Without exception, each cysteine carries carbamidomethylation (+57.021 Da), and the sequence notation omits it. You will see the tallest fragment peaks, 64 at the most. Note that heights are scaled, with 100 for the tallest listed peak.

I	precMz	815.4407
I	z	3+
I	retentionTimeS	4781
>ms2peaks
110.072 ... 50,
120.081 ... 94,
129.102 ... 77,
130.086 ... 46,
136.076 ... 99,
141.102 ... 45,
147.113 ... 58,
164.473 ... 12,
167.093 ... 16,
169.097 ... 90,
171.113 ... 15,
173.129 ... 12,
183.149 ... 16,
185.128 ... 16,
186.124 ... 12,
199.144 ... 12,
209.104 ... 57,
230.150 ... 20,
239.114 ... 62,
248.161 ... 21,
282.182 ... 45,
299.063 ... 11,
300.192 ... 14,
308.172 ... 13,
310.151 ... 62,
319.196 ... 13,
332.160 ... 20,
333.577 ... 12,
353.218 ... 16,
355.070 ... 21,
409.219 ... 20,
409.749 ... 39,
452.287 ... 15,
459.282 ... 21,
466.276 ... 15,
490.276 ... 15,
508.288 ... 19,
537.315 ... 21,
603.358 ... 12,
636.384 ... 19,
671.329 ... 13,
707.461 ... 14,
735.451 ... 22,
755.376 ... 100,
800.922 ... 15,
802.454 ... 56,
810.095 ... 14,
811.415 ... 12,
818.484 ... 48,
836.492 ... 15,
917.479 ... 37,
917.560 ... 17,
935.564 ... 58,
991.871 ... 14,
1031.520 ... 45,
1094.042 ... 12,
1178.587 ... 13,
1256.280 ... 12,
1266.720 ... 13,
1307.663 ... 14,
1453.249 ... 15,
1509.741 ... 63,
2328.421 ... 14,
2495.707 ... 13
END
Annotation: {"y1+ +K": 147.11, "y2+ +T": 248.16, "y3+ +A": 319.20, "y5+ +RQ": 603.36, "y7+ +AQ": 802.45, "y8+ +D": 917.48, "y9+ +N": 1031.52, "y10+ +F": 1178.59, "y11++ +Y": 671.33, "y13+ +PA": 1509.74, "y13++": 755.38, "b4+": 466.28, "b5+ +A": 537.32, "b6+ +V": 636.38, "b7+ +V": 735.45, "b8+ +T": 836.49, "b9+ +V": 935.56, "b12+ +PAY": 1266.72, "y1-H2O+": 129.10, "y1-NH3+": 130.09, "y2-H2O+": 230.15, "b8-H2O+": 818.48, "b8-H2O++": 409.75, "b9-H2O+": 917.56, "b9-H2O++": 459.28, "PA-CO internal": 141.10, "PA internal": 169.10, "AV internal": 171.11, "VV internal": 199.14, "HA internal": 209.10, "TH internal": 239.11, "VVT-H2O internal": 282.18, "VVT internal": 300.19, "HAV internal": 308.17, "THA internal": 310.15, "PAY internal": 332.16, "VTHA internal": 409.22, "immonium H": 110.07, "immonium F": 120.08, "immonium Y": 136.08}
Candidate: KVTHAVVTVPAYFNDAQRQATK - 99%
PTMs: none
Elemental formula: C109H174N32O32
Mass error: +1.3 ppm
Bond coverage: 15 of 21
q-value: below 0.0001
Protein match: Endoplasmic reticulum chaperone BiP (Hspa5, P20029)
Protein's organism: Mus musculus
Observed mass: 2443.300 Da

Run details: The sample material stems from Mus musculus. Sample details: fraction: SAX fraction pH 11. Enzyme: trypsin. The spectra were recorded with HCD fragmentation.